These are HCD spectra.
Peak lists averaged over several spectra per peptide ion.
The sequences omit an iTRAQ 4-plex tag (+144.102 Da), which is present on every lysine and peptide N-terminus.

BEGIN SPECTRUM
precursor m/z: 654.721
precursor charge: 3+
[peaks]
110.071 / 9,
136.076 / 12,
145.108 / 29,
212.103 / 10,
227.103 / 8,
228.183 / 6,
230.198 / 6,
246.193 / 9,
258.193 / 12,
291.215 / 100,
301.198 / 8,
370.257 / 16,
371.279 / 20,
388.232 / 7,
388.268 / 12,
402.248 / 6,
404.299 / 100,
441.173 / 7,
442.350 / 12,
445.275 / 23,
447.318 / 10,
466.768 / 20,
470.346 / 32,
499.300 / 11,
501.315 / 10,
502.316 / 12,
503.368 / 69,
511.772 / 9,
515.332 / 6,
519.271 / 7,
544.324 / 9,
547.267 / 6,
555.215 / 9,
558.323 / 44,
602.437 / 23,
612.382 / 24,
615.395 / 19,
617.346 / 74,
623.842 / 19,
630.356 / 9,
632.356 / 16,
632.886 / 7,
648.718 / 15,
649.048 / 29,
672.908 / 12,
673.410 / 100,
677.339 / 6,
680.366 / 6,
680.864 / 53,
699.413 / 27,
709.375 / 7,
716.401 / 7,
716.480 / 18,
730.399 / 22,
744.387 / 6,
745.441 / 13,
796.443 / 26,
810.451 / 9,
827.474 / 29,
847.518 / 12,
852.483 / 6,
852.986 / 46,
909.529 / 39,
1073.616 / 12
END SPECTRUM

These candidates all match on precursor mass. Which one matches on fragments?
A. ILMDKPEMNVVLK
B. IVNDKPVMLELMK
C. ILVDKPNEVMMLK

ILMDKPEMNVVLK, choice A.

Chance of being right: 99%
Labelled peaks:
y1: 291.215
y2: 404.299
y3: 503.368
y4: 602.437
y5: 716.480
y6: 847.518
y8: 1073.616
y9++: 673.410
y11++: 796.443
y12++: 852.986
b1: 258.193
b2: 371.279
b3: 502.316
b4: 617.346
b5++: 445.275
b7++: 558.323
b8++: 623.842
b9++: 680.864
b10++: 730.399
b12-H2O++: 827.474
a1: 230.198
precursor-H2O+++: 648.718
precursor-NH3+++: 649.048
PE internal: 227.103
KP internal: 370.257
DK internal: 388.232
KPE internal: 499.300
MDK internal: 519.271
LMDK internal: 632.356
tag ion: 145.108